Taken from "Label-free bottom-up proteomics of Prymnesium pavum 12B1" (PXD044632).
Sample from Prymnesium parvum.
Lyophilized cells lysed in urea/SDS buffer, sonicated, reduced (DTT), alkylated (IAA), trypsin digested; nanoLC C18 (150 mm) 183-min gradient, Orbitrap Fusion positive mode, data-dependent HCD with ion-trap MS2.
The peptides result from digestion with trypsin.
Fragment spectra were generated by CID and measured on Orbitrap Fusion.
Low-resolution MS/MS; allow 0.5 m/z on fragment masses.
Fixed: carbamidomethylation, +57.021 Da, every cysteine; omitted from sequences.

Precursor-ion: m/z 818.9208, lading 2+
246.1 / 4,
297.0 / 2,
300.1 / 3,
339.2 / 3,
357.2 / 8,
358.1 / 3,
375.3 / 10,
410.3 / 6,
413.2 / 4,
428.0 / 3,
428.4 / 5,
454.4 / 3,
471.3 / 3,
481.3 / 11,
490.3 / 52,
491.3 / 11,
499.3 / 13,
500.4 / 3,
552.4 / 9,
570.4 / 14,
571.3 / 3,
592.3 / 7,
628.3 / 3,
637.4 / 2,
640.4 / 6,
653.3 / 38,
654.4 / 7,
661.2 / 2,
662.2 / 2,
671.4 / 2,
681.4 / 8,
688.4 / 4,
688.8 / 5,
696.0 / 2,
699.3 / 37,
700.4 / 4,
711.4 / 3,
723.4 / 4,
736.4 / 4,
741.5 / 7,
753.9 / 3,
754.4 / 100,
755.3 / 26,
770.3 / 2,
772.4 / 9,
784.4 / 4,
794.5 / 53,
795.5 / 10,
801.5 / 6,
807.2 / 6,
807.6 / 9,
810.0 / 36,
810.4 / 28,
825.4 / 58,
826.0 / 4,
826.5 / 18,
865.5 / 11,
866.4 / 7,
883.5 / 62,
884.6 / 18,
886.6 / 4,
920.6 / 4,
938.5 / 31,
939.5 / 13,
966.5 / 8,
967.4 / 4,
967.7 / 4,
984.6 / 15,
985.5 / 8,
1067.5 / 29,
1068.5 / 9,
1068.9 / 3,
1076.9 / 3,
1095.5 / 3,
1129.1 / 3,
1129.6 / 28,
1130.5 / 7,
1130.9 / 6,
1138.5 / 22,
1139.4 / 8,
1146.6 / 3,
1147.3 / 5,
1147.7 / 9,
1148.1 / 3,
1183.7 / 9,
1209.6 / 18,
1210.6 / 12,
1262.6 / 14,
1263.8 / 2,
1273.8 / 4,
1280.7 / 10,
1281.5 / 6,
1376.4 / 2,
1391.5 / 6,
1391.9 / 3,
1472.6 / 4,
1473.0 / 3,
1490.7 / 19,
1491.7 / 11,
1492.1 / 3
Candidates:
* ATALAAAELATYDEVK 99%
PTMs: none
Calculated monoisotopic mass: 1635.8356 Da
Mass error: -5.2 ppm
Matched intensity: 80%
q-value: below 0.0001
Source protein: Uncharacterized protein (AB1Y20_004965, A0AB34J4K9)
Residues: 179-194
Taxon: Prymnesium parvum
Observed mass: 1635.827 Da
Fragment assignments: 754.4 = y(6); 883.5 = b(10); 825.4 = y(7); 794.5 = b(9)-H2O; 490.3 = y(4); 653.3 = y(5); 699.3 = b(8); 810.0 = prec-H2O²⁺; 938.5 = y(8); 1067.5 = y(9); 1129.6 = b(12)-H2O; 755.3 = y(6) iso1; 1138.5 = y(10); 1490.7 = b(15); 884.6 = b(10) iso1; 1209.6 = y(11); 984.6 = b(11); 1262.6 = b(13); 570.4 = b(7); 499.3 = b(6); 939.5 = y(8) iso1; 1210.6 = y(11) iso1; 865.5 = b(10)-H2O; 491.3 = y(4) iso1; 481.3 = b(6)-H2O; 1491.7 = b(15) iso1; 1280.7 = y(12); 375.3 = y(3); 795.5 = b(9)-H2O iso1; 1147.7 = b(12); 552.4 = b(7)-H2O; 1068.5 = y(9) iso1; 681.4 = b(8)-H2O; 985.5 = b(11) iso1; 966.5 = b(11)-H2O; 1139.4 = y(10) iso1; 1130.5 = b(12)-H2O iso1; 866.4 = b(10)-H2O iso1; 654.4 = y(5) iso1; 410.3 = b(5)-H2O; 1281.5 = y(12) iso1; 428.4 = b(5); 736.4 = y(6)-H2O; 700.4 = b(8) iso1; 920.6 = y(8)-H2O; 246.1 = y(2); 1472.6 = b(15)-H2O; 967.4 = b(11)-H2O iso1; 339.2 = b(4)-H2O; 471.3 = a(6); 500.4 = b(6) iso1; 571.3 = b(7) iso1; 1263.8 = b(13) iso1; 671.4 = a(8)